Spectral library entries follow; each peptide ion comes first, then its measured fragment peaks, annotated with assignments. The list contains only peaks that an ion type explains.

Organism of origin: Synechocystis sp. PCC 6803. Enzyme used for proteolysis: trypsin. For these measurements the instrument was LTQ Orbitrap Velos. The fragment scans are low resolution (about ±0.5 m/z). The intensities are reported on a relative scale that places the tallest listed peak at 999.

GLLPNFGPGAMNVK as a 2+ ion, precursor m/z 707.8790
491.41 | 24 [y4]
566.50 | 999 [y11++]
623.11 | 159 [y12++]
625.45 | 14 [b6-NH3]
642.49 | 47 [b6]
643.43 | 11 [b6 isotope]
682.46 | 18 [b7-NH3]
716.50 | 41 [y7]
773.52 | 79 [y8]
774.49 | 29 [y8 isotope]
920.62 | 26 [y9]
921.53 | 12 [y9 isotope]
1131.64 | 124 [y11]
1132.65 | 62 [y11 isotope]
1268.69 | 13 [b13]
Estimated probability: 0.99

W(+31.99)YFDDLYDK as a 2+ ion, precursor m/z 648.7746
262.23 | 89 [y2]
425.42 | 220 [y3]
426.38 | 50 [y3 isotope]
458.23 | 33 [y7++]
501.32 | 36 [a3]
512.24 | 36 [b3-NH3]
529.24 | 52 [b3]
538.32 | 126 [y4]
640.03 | 176 [prec-H2O++]
653.42 | 38 [y5]
768.39 | 478 [y6]
769.39 | 148 [y6 isotope]
872.39 | 30 [b6]
897.49 | 28 [y7-H2O]
915.48 | 999 [y7]
916.45 | 409 [y7 isotope]
1035.40 | 29 [b7]
1078.51 | 90 [y8]
1079.50 | 52 [y8 isotope]
Estimated probability: 0.90

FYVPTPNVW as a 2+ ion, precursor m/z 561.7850
188.06 | 82 [y1-NH3]
205.12 | 91 [y1]
410.41 | 575 [b3]
411.43 | 56 [b3 isotope]
515.26 | 413 [y4]
516.30 | 123 [y4 isotope]
552.51 | 320 [prec-H2O++]
590.33 | 79 [b5-H2O]
608.32 | 313 [b5]
609.33 | 56 [b5 isotope]
616.39 | 58 [y5]
713.40 | 999 [y6]
714.36 | 197 [y6 isotope]
791.45 | 35 [a7]
819.47 | 56 [b7]
918.47 | 469 [b8]
919.46 | 130 [b8 isotope]
Estimated probability: 0.99